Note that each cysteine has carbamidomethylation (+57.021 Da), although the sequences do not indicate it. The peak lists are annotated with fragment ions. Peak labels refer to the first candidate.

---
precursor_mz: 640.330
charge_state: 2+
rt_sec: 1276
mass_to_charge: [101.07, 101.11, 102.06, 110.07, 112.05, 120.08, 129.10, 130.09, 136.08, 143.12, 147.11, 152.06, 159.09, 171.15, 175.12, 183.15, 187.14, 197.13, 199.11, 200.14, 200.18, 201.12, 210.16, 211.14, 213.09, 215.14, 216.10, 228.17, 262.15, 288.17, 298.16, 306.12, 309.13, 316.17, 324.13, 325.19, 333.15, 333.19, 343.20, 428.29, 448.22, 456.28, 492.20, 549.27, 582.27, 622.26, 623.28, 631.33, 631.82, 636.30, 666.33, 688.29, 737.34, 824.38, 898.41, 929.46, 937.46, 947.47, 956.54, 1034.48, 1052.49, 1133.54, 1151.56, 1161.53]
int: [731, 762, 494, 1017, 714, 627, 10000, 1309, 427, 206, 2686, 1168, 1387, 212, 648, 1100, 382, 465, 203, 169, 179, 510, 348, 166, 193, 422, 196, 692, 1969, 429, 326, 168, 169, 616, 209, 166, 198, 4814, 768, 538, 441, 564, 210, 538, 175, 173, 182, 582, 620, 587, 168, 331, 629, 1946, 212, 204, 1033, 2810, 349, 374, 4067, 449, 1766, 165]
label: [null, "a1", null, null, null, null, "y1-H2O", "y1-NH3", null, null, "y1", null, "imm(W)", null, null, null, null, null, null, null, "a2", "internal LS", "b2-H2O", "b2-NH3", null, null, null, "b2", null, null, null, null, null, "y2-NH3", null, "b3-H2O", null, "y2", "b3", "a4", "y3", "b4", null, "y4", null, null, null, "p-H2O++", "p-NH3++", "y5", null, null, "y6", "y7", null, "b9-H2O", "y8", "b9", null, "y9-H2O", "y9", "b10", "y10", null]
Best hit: KVDLSTSTDWK [confident]
Chemical formula: C56H90N14O20; Share of listed intensity explained: 74%; Neutral mass: 1278.645 Da

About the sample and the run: The sample derives from Homo sapiens. Conditions of this sample: run type: fraction series; strain: Hep3B; material: cells; health: hepatocellular carcinoma; method: Q Exactive, data-dependent LC-MS/MS; fraction: fraction 2. Method used for fragmentation: HCD.